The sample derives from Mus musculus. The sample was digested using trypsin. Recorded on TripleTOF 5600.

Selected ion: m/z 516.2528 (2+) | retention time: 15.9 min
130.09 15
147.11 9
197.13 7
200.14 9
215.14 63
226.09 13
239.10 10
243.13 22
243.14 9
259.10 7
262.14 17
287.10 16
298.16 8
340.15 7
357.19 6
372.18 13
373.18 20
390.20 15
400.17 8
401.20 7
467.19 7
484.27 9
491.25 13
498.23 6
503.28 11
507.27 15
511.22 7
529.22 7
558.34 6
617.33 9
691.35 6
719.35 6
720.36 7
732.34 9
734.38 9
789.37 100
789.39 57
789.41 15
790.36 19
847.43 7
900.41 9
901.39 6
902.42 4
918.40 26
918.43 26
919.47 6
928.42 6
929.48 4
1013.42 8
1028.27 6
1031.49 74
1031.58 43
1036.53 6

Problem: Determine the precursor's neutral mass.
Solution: It is 1030.491 Da, since (m/z − 1.00728) × 2 gives that value.

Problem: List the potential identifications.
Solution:
1. LEGDNIQDK | 99%

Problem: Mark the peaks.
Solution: y7 (789.37), a2 (215.14), y8 (918.40), b2 (243.13), y2 (262.14), internal GDN (287.10), y3 (390.20), y3-H2O (372.18), y4 (503.28), y8-H2O (900.41), y1 (147.11), y4-H2O++ (243.14), y5 (617.33), y6 (732.34), b5 (529.22), b5-H2O (511.22), y8-NH3 (901.39)

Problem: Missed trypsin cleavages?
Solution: None were missed.